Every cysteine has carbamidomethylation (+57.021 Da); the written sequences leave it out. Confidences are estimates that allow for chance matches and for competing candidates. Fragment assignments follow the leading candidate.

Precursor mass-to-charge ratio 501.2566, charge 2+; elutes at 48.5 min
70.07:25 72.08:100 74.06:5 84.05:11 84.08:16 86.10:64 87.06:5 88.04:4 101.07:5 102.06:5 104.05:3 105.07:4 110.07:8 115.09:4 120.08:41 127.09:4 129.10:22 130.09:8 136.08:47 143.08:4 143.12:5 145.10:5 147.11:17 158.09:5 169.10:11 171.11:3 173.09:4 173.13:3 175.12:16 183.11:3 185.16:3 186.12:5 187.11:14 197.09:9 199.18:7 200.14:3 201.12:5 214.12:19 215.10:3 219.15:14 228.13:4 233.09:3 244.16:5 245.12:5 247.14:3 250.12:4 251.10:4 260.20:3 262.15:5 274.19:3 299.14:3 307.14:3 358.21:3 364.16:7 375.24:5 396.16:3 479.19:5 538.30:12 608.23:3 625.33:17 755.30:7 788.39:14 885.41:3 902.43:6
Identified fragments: 175.12 y(1); 262.15 y(2); 375.24 y(3); 538.30 y(4); 625.33 y(5); 788.39 y(6); 902.43 y(7); 214.12 b(2); 158.09 y(1)-NH3; 245.12 y(2)-NH3; 358.21 y(3)-NH3; 885.41 y(7)-NH3; 197.09 b(2)-NH3; 186.12 a(2); 173.13 internal LS-CO; 183.11 internal LS-H2O; 201.12 internal LS; 233.09 internal YS-H2O; 251.10 internal YS; 72.08 imm V; 86.10 imm L/I; 87.06 imm N; 136.08 imm Y
Candidate peptides:
1. VNYSYLSR | 99%
Chemical formula: C45H68N12O14 | Calculated mass: 1000.4978 Da | Error: +0.9 ppm | Matched intensity: 53% | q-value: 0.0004

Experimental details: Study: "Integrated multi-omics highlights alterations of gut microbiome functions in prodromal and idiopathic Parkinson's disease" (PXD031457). Recorded for this sample: organism: human gut metagenome; material: feces. Proteolytic enzyme: trypsin. The instrument was Q Exactive HF.